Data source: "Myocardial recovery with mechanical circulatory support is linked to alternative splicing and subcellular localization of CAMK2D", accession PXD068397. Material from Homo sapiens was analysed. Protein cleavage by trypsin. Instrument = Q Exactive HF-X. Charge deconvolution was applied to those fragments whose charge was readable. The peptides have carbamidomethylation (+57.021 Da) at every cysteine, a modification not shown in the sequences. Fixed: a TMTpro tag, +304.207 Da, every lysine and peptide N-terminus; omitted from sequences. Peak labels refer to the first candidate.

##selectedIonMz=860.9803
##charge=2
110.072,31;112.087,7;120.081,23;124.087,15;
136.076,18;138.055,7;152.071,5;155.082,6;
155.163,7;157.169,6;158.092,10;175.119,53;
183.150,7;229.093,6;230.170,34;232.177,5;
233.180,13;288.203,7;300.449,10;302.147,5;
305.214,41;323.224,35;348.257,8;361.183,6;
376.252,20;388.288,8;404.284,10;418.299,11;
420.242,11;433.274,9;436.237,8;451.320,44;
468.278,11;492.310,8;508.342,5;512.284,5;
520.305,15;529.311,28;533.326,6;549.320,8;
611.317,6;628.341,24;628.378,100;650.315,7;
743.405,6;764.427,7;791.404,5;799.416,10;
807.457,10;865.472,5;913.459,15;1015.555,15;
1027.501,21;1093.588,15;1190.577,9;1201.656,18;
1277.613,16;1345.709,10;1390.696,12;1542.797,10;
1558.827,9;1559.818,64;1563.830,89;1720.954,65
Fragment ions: 175.119 -> y1; 529.311 -> y5; 628.378 -> y6; 743.405 -> y7; 1201.656 -> y11; 1345.709 -> y13; 376.252 -> b1; 433.274 -> b2; 520.305 -> b3; 764.427 -> b5; 865.472 -> b6; 1093.588 -> b8; 158.092 -> y1-NH3; 302.147 -> y3-NH3; 512.284 -> y5-NH3; 348.257 -> a1; 492.310 -> a3; 1720.954 -> p; 112.087 -> imm R-NH3; 120.081 -> imm F; 305.214 -> cleaved tag
Leading candidate: AGSPFTIDVPISGR
Match probability: 99%
Mods: only the fixed ones | Calculated monoisotopic mass: 1719.9480 Da | Bonds covered: 9 of 13 | Taxon: Homo sapiens | Neutral mass: 1719.946 Da | Order taken from the database: P4-F5, P10-G13